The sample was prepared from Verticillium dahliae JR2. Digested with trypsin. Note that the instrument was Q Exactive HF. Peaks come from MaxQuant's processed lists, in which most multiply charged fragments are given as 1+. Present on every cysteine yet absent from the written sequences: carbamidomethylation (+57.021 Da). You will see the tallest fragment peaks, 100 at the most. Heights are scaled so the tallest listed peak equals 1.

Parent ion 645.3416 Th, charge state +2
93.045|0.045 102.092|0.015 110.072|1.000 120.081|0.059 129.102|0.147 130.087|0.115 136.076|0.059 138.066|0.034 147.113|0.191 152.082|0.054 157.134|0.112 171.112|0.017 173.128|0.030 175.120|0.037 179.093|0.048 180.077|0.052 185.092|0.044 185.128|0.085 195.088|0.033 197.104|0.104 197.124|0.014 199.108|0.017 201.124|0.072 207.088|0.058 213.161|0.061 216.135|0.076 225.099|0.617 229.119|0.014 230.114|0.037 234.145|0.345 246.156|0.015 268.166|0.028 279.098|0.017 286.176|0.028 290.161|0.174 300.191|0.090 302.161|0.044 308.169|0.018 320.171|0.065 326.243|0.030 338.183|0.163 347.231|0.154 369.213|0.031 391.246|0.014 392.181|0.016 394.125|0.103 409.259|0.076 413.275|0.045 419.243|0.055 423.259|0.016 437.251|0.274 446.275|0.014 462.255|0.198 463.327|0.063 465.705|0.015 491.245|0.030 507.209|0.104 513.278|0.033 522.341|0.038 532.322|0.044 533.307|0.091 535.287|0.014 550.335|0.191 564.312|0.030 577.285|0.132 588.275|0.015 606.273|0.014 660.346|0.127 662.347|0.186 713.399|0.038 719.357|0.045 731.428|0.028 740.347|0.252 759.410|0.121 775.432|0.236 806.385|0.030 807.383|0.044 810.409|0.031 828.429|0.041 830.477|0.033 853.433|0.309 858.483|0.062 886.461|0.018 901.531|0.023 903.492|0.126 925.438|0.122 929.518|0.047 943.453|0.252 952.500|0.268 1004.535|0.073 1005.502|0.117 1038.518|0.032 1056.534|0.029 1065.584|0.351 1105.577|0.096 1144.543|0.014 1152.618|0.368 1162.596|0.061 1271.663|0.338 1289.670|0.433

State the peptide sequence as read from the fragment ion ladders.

Precursor: m/z 645.3416; charge: 2+; neutral mass: 1288.669 Da.

The y ions, taken from the C-terminus, build up from water plus a proton (19.018):
y1 147.113: +128.095 = K
y2 234.145: +87.032 = S
y3 347.231: +113.086 = L/I
y4 462.255: +115.024 = D
y5 577.285: +115.030 = D
y6 740.347: +163.062 = Y
y7 853.433: +113.086 = L/I
y8 952.500: +99.067 = V
y9 1065.584: +113.084 = L/I
y10 1152.618: +87.034 = S
Step from the final y ion to the whole peptide (MH+): 137.06 = H

The b-ion series, read from the N-terminus, with a start of 1.007 (one proton):
b2 225.099: +224.092 = a gap (could be H + S, in either order)
b3 338.183: +113.084 = L/I
b4 437.251: +99.068 = V
b5 550.335: +113.084 = L/I
b6 713.399: +163.064 = Y
b7 828.429: +115.030 = D
b8 943.453: +115.024 = D
b9 1056.534: +113.081 = L/I
Delta mass, final b ion to full peptide (MH+ minus water): 215.13 = a gap (could be K + S, in either order)

The spectrum matches HSLVIYDDLSK, whose calculated mass is 1288.666 Da. The masses do not tell L from I, so that choice is not read from the ladders.

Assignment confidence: 99%
Annotation: 110.072 = Imm-H, 129.102 = y1-H2O, 130.087 = y1-NH3, 136.076 = Imm-Y, 147.113 = y1, 173.128 = int. SL-CO, 197.104 = a2, 201.124 = int. SL, 207.088 = b2-H2O, 213.161 = int. LV, 216.135 = y2-H2O, 225.099 = b2, 229.119 = int. DL, 234.145 = y2, 279.098 = int. YD, 300.191 = int. SLV, 320.171 = b3-H2O, 326.243 = int. LVI, 338.183 = b3, 347.231 = y3, 392.181 = int. IYD, 394.125 = int. YDD, 409.259 = a4, 413.275 = int. SLVI, 419.243 = b4-H2O, 437.251 = b4, 462.255 = y4, 507.209 = int. IYDD, 522.341 = a5, 532.322 = b5-H2O, 550.335 = b5, 577.285 = y5, 713.399 = b6, 740.347 = y6, 810.409 = b7-H2O, 828.429 = b7, 853.433 = y7, 925.438 = b8-H2O, 943.453 = b8, 952.500 = y8, 1038.518 = b9-H2O, 1056.534 = b9, 1065.584 = y9, 1152.618 = y10, 1289.670 = precursor